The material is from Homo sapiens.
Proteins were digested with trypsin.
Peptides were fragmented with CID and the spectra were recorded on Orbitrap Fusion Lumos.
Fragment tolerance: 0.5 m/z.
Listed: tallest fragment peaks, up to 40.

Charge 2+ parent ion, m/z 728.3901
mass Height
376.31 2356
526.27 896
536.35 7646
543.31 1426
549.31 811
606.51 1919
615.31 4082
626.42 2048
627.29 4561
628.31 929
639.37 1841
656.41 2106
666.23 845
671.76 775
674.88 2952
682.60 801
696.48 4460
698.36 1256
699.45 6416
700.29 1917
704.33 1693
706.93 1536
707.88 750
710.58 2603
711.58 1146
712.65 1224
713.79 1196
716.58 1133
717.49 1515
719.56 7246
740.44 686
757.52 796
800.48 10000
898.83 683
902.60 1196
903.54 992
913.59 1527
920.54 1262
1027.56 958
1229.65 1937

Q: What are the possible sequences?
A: IISDNLTYC[+57.0215]K[+229.1629] (high)

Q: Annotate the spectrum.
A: 800.48 [y4]; 536.35 [y2]; 719.56 [precursor-H2O(2+)]; 699.45 [y3]; 615.31 [y8(2+)]; 376.31 [y1]; 656.41 [b6]; 1229.65 [y8]; 606.51 [y8-H2O(2+)]; 700.29 [y3 iso1]; 639.37 [b6-NH3]; 913.59 [y5]; 543.31 [b5]; 920.54 [b8]; 902.60 [b8-H2O]; 1027.56 [y6]; 526.27 [b5-NH3]; 757.52 [b7]; 671.76 [y9(2+)]; 740.44 [b7-NH3]

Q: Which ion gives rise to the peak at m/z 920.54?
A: m/z 920.54 is identified as b8, representing the first 8 residues (IISDNLTY), charge 1+.

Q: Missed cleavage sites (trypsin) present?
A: No, none.

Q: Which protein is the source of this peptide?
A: Nucleolar protein 58 (NOP58, Q9Y2X3), residues 197 to 206.

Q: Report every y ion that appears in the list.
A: y1, y2, y3, y4, y5, y6, y8 and y9.